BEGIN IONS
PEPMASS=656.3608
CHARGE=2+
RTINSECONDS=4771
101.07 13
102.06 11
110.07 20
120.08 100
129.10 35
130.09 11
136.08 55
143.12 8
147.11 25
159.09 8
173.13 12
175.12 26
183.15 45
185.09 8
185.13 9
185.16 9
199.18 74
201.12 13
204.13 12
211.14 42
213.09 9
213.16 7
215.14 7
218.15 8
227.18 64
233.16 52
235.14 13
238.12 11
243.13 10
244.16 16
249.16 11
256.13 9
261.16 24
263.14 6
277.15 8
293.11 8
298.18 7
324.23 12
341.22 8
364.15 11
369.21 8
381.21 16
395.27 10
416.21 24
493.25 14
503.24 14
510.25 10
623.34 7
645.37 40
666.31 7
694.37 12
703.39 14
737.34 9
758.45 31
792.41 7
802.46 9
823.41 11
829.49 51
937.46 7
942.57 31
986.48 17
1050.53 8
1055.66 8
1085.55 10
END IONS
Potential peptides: {"LLVYEALEYAK": "99%"}
Mods: none
Chemical formula: C63H98N12O18
Backbone bonds with an ion: 9 of 10
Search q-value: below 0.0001
Protein match: Regulator of microtubule dynamics protein 1 (RMDN1, Q96DB5)
Residues: 141-151
Taxon: Homo sapiens
Neutral mass: 1310.707 Da
Annotation: 102.06 (imm. E) | 129.10 (y1-H2O) | 130.09 (y1-NH3) | 136.08 (imm. Y) | 147.11 (y1) | 199.18 (a2) | 201.12 (y2-NH3) | 218.15 (y2) | 227.18 (b2) | 364.15 (internal-YEA) | 381.21 (y3) | 510.25 (y4) | 623.34 (y5) | 694.37 (y6) | 823.41 (y7) | 986.48 (y8) | 1085.55 (y9)

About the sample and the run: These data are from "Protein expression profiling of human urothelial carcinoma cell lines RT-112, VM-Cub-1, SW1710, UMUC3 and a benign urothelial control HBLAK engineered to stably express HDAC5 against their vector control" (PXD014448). Origin (species): Homo sapiens. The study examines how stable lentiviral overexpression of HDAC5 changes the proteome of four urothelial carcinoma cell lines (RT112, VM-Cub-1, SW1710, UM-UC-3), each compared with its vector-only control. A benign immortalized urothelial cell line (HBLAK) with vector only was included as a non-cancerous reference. Recorded for this sample: strain: UM-UC-3; material: cultured cells; genotype: HDAC5 overexpression (lentiviral); health: urothelial carcinoma; medium: DMEM GlutaMAX with 10% fetal calf serum. The sample was digested using trypsin. The mass spectrometer used was Q Exactive, with HCD as the fragmentation method.